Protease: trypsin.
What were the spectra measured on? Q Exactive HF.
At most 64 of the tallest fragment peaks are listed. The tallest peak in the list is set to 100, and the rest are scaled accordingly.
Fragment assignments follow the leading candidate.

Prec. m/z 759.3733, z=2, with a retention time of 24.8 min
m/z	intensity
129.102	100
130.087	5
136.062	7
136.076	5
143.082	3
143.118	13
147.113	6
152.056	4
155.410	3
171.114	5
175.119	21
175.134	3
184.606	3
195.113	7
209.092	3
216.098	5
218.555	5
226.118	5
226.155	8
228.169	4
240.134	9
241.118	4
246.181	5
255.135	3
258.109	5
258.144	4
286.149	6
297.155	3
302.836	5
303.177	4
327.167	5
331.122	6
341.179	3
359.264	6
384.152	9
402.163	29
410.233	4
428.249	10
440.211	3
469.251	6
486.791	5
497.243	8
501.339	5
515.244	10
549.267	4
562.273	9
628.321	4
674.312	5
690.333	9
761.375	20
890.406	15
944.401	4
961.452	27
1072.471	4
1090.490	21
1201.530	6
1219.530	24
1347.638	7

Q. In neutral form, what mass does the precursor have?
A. Multiplying (m/z − 1.00728) by 2 gives a neutral mass of 1516.732 Da.

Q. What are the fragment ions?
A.
961.452,y9
1219.530,y11
1090.490,y10
175.119,y1
761.375,y7
890.406,y8
143.118,a2
428.249,b4
690.333,y6
562.273,y5
240.134,internal-KE-H2O
1347.638,y12
1201.530,y11-H2O
286.149,y2-NH3
674.312,y12^2
171.114,b2
1072.471,y10-H2O
228.169,internal-VK
258.144,internal-KE
303.177,y2
628.321,b6
410.233,b4-H2O

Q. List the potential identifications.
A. AVKEEAEAQGAMQR
P(correct): 0.99

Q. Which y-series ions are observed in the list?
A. y1, y2, y5, y6, y7, y8, y9, y10, y11 and y12.

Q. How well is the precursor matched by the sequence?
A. Theoretical m/z = 759.3725, thus error = +1.1 ppm.